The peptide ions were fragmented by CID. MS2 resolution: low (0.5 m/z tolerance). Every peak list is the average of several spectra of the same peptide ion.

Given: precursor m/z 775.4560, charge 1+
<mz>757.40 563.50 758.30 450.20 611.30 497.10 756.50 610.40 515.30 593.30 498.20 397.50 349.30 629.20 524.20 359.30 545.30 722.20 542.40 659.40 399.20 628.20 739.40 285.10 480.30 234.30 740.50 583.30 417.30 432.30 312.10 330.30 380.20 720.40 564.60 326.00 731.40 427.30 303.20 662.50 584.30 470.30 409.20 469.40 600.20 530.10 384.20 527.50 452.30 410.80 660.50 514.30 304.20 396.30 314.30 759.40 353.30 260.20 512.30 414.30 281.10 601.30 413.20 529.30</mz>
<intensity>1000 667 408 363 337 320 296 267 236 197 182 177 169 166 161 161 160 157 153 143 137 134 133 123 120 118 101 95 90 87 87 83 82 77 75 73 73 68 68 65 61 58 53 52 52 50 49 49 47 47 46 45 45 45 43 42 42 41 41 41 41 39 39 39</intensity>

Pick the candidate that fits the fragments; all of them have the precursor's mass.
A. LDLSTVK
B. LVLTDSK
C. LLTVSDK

Final answer: B, LVLTDSK.

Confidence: 0.99
Assignments: y2 at 234.30, y3 at 349.30, y4 at 450.20, y5 at 563.50, b5 at 542.40, y4-H2O at 432.30, y5-H2O at 545.30, b6-H2O at 611.30, precursor-H2O at 757.40, y5 isotope at 564.60